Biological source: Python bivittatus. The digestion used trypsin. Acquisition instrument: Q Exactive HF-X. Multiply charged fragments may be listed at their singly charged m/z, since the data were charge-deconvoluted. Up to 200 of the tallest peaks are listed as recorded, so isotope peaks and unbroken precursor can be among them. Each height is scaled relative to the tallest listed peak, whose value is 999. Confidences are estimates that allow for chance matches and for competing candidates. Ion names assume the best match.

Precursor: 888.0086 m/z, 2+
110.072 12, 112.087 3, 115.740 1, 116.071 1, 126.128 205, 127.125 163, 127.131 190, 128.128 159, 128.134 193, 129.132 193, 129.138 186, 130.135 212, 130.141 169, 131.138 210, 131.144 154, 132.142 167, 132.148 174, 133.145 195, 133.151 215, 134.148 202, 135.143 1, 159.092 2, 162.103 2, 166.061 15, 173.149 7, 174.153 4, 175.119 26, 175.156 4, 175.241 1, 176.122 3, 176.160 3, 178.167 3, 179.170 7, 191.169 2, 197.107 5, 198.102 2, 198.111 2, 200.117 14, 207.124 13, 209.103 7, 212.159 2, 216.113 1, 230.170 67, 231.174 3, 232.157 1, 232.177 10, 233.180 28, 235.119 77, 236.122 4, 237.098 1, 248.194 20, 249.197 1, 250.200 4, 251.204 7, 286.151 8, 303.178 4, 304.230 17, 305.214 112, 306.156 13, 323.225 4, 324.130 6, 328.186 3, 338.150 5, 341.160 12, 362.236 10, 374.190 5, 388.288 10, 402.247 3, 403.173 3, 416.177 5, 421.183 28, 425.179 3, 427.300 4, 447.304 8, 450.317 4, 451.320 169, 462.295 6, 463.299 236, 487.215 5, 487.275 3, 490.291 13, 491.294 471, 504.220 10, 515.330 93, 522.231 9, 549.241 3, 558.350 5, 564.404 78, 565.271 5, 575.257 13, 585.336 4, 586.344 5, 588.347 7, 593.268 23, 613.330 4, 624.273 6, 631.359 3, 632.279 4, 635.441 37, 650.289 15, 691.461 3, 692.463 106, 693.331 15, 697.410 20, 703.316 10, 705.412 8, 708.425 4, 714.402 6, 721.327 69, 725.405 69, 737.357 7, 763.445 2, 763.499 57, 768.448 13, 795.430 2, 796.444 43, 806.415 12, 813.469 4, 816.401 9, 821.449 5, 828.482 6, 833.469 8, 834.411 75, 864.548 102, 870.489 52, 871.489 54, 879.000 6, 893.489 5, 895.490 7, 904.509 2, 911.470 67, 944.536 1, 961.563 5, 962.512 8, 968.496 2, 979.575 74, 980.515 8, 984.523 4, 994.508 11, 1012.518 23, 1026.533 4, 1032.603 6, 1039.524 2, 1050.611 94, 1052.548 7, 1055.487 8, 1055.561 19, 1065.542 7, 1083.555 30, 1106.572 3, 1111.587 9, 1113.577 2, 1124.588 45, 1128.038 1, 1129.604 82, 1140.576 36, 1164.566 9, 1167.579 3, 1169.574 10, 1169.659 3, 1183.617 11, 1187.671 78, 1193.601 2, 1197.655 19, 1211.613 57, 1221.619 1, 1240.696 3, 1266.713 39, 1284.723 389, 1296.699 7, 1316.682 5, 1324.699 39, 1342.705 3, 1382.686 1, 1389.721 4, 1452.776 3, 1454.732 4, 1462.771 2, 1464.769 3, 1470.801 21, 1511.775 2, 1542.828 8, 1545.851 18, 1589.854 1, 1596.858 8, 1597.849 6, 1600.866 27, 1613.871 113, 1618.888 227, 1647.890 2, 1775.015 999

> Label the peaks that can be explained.
y1 at 451.320, y2 at 564.404, y3 at 635.441, y4 at 692.463, y5 at 763.499, y6 at 864.548, y7 at 979.575, y7++ at 490.291, y8 at 1050.611, y9 at 1187.671, y10 at 1284.723, b1 at 491.294, b2 at 588.347, b3 at 725.405, b4 at 796.444, b5 at 911.470, b6 at 1012.518, b7 at 1083.555, b8 at 1140.576, b9 at 1211.613, b10 at 1324.699, y7-H2O at 961.563, y8-H2O at 1032.603, y9-H2O at 1169.659, y9-H2O++ at 585.336, y10-H2O at 1266.713, b6-H2O at 994.508, b7-H2O at 1065.542, b9-H2O at 1193.601, a1 at 463.299, a3 at 697.410, a4 at 768.448, a6 at 984.523, a7 at 1055.561, a9 at 1183.617, a10 at 1296.699, p-H2O++ at 879.000, p at 1775.015, internal-PH-CO at 207.124, internal-HA at 209.103, internal-PH at 235.119, internal-PHA at 306.156, internal-HAD at 324.130, internal-PHAD at 421.183, internal-HADT at 425.179, internal-PHADT at 522.231, internal-PHADTA at 593.268, imm. H at 110.072, imm. W at 159.092, intact tag at 305.214, reporter ion at 126.128, reporter ion at 127.125, reporter ion at 127.131, reporter ion at 128.128, reporter ion at 128.134, reporter ion at 129.132, reporter ion at 129.138, reporter ion at 130.135, reporter ion at 130.141, reporter ion at 131.138, reporter ion at 131.144, reporter ion at 132.142, reporter ion at 132.148, reporter ion at 133.145, reporter ion at 133.151, reporter ion at 134.148, reporter ion at 135.143, internal-PH 13C at 236.122

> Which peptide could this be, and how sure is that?
(tmtpro)-WPHADTAGAIK(tmtpro) (99%)

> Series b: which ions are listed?
b1, b2, b3, b4, b5, b6, b7, b8, b9 and b10.

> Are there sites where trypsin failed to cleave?
None.

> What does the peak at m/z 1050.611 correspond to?
m/z 1050.611: y8, the last 8 residues (ADTAGAIK), charge 1+.

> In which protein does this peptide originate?
ES1 protein homolog, mitochondrial (GATD3A, A0A9F2PMT1), residues 126 to 136.